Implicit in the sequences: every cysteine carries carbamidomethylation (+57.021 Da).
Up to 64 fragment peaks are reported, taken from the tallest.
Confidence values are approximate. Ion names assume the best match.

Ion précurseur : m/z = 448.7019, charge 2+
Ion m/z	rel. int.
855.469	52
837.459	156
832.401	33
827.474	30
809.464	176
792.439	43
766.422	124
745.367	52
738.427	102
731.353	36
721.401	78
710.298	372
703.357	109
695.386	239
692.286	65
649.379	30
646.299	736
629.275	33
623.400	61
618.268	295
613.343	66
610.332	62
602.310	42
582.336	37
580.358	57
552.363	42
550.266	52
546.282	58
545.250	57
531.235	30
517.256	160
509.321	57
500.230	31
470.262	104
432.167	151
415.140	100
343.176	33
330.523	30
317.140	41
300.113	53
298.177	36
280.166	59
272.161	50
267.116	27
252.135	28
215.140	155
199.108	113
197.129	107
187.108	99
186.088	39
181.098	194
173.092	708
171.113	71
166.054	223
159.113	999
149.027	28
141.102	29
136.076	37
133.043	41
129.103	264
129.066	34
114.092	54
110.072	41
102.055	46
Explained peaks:
m/z 166.054: y1
m/z 550.266: y4
m/z 710.298: y5
m/z 187.108: b2
m/z 618.268: b5
m/z 731.353: b6
m/z 102.055: y1-CH4SO
m/z 215.140: y2-CH4SO
m/z 646.299: y5-CH4SO
m/z 692.286: y5-H2O
m/z 745.367: y6-CH4SO
m/z 159.113: a2
m/z 703.357: a6
m/z 432.167: int CRD
m/z 531.235: int VCRD
m/z 545.250: int CRDI
m/z 133.043: Imm-C(cam)
Possible identities:
* SVCRDIM[Oxidation] - 0.98
Molecular formula: C34H61N11O13S2
Calculated mass: 895.3892 Da
Error: +0.1 ppm
Matched intensity: 47%
Bonds covered: 4 of 6
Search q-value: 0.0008
Source protein: Mitochondrial ornithine transporter 1 (CELE_T10F2.2, Q10050)
Residues: 161-167
Taxon: Caenorhabditis elegans
Precursor neutral mass: 895.389 Da
Peptide ends: one end was not made by the enzyme
Residues whose order the peaks leave open: S1-V2, R4-D5

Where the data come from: Organism of origin: Caenorhabditis elegans. Sample conditions: strain: syp-4::ha(ie29); gfp::cosa-1(meIs8); genotype: HA-tagged SYP-4, GFP-tagged COSA-1; material: meiotic nuclei from germline; time: young adult (48 hours after L1); medium: peptone-enriched nematode growth medium with E. coli OP50; treatment: bait: anti-HA antibody (SYP-4::HA); extract: anti-HA immunoprecipitation, in-gel digestion. The sample was digested using chymotrypsin.